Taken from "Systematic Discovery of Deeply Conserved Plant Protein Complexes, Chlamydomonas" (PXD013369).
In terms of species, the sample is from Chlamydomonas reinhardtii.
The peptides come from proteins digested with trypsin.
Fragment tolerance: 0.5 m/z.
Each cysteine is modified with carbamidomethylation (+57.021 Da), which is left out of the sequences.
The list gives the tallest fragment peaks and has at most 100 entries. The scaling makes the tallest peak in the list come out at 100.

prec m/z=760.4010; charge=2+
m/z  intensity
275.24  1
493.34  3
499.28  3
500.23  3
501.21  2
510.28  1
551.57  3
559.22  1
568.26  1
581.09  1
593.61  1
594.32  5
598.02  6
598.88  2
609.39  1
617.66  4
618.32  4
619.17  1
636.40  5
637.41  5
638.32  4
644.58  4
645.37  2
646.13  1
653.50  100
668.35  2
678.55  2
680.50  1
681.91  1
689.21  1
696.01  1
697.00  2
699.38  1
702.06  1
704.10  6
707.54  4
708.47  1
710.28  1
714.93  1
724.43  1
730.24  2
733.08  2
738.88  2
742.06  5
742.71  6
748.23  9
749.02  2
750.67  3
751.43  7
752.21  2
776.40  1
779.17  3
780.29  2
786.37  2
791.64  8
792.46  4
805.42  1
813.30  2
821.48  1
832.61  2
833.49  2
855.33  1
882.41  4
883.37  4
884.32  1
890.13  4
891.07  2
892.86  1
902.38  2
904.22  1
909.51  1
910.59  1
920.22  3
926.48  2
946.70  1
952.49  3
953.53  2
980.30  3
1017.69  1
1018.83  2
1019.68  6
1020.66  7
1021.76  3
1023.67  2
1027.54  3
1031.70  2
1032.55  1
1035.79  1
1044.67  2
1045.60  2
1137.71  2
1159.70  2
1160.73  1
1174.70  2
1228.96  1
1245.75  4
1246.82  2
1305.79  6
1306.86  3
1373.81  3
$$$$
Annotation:
y4: 493.34
b6-NH3: 551.57
y5: 594.32
y12++: 653.50
y13++: 704.10
y6: 707.54
y6 iso1: 708.47
b9: 926.48
y8: 952.49
y8 iso1: 953.53
y9: 1023.67
b10: 1027.54
y10: 1137.71
b11: 1174.70
b12: 1245.75
b12 iso1: 1246.82
y12: 1305.79
y12 iso1: 1306.86
b13: 1373.81
Top candidate: ITPANAMNITFAKQ - 0.99
Modifications: none | Calculated mass: 1518.7864 Da | Precursor error: +0.7 ppm | Protein match: RRM domain-containing protein (CHLRE_13g566700v5, A0A2K3CZB9) | Protein positions: 211-224 | Observed mass: 1518.787 Da